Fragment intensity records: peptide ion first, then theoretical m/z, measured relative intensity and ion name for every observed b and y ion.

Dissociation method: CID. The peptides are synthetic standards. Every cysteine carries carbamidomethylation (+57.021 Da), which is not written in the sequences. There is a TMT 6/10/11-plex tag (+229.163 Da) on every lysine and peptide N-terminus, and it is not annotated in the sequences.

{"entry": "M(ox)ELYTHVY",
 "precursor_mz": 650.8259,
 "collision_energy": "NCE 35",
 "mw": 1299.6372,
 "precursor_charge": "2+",
 "peaks": [[281.150,20,"y2"],[418.208,20,"y3"],[506.248,20,"b2"],[510.755,919,"b6^2+"],[519.256,20,"y4"],[560.289,450,"b7^2+"],[619.332,999,"b3"],[782.396,50,"b4"],[883.443,140,"b5"],[1020.502,50,"b6"]]}

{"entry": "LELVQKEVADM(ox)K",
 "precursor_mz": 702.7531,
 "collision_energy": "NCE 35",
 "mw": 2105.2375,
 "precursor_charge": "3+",
 "peaks": [[523.311,230,"y2"],[585.381,154,"b3"],[649.908,461,"b7^2+"],[734.961,154,"b9^2+"],[792.474,999,"b10^2+"],[882.503,77,"y11^2+"]]}

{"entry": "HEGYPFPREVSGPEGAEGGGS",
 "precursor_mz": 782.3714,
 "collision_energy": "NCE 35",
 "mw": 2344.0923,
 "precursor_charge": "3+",
 "peaks": [[248.639,20,"b2^2+"],[277.114,30,"y4"],[358.682,40,"b4^2+"],[367.229,10,"b1"],[406.157,50,"y5"],[407.208,30,"b5^2+"],[477.194,20,"y6"],[480.742,80,"b6^2+"],[496.272,10,"b2"],[534.215,60,"y7"],[553.293,20,"b3"],[607.319,70,"b8^2+"],[663.258,20,"y8"],[671.841,60,"b9^2+"],[693.318,100,"y15^2+"],[716.357,180,"b4"],[721.375,470,"b10^2+"],[760.311,240,"y9"],[764.891,400,"b11^2+"],[766.852,100,"y16^2+"],[793.402,170,"b12^2+"],[815.379,80,"y17^2+"],[817.332,130,"y10"],[841.928,20,"b13^2+"],[896.910,10,"y18^2+"],[904.364,130,"y11"],[906.449,559,"b14^2+"],[925.421,20,"y19^2+"],[934.960,240,"b15^2+"],[960.478,60,"b6"],[970.479,739,"b16^2+"],[989.943,10,"y20^2+"],[1003.433,20,"y12"],[1035.000,999,"b17^2+"],[1063.511,260,"b18^2+"],[1092.021,190,"b19^2+"],[1120.532,20,"b20^2+"],[1132.475,20,"y13"],[1385.629,40,"y15"]]}